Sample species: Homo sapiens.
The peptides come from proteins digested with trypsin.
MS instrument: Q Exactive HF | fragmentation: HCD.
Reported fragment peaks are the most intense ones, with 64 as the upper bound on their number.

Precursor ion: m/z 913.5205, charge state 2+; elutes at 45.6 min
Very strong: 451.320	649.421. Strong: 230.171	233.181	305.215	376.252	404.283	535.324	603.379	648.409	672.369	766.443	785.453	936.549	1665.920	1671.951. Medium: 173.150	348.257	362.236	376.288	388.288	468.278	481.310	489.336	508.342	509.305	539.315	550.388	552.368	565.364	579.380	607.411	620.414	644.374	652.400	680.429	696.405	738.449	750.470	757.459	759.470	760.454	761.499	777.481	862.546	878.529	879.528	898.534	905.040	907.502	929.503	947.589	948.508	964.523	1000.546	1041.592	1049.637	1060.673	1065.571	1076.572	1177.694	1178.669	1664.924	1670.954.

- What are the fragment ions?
  451.320 → y1
550.388 → y2
607.411 → y3
750.470 → y4
878.529 → y5
1041.592 → y6
362.236 → b1
509.305 → b2
672.369 → b3
785.453 → b4
1076.572 → b6
481.310 → a2
644.374 → a3
757.459 → a4
305.215 → tag ion

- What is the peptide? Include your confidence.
  (tmtpro)-GFYIYQE(me)GVK(tmtpro)
Confidence: good, 90%

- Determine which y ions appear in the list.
  y1, y2, y3, y4, y5 and y6.

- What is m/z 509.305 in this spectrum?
  Ion b2 is the peak at m/z 509.305: the first 2 residues (GF), charge 1+.

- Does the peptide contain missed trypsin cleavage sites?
  Zero missed sites.

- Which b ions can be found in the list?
  b1, b2, b3, b4 and b6.